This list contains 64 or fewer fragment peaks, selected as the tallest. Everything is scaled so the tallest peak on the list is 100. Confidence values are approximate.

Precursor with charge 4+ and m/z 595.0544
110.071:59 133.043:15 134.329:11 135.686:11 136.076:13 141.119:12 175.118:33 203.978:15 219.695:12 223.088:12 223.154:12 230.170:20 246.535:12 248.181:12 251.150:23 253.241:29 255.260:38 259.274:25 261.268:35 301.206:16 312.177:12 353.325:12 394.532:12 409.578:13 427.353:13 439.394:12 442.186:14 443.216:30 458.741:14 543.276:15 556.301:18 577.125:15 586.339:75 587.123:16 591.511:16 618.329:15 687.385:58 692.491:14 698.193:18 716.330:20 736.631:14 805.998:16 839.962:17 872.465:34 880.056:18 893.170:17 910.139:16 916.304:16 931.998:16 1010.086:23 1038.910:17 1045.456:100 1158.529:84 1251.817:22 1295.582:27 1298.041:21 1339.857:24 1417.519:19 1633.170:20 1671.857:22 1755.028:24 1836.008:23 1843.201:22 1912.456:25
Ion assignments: y8 = 1045.456 | y9 = 1158.529 | b4 = 586.339 | immonium H = 110.071 | b5 = 687.385 | b7 = 872.465 | y1 = 175.118 | y3 = 443.216 | tag ion = 230.170 | y5 = 716.330 | y4 = 556.301 | b1 = 301.206 | immonium C(cam) = 133.043 | y2 = 312.177
Candidate: (+229.16)-ALGDTANPLHIAEEC(+57.02)LMHR
Confidence in the match: 0.99
Chemical formula: C98[13C]4H166N29[15N]O31S2
Mass error: +0.2 ppm
Matched intensity: 39%
Cleavages seen: 11 of 18
Organism: Mytilus galloprovincialis
Order not fixed by the main ion series: L2-D4, A6-N7, P8-H10, A12-E14

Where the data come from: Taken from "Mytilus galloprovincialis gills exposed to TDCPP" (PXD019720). Biological source: Mytilus galloprovincialis. Recorded for this sample: run type: fraction series; material: gills; mixed conditions: control, solvent control (acetone) and TDCPP 10 µg/L at 7 and 28 days; extract: high pH reversed-phase peptide fraction; fraction: fraction 6. The sample was digested using trypsin. MS instrument: LTQ Orbitrap Elite.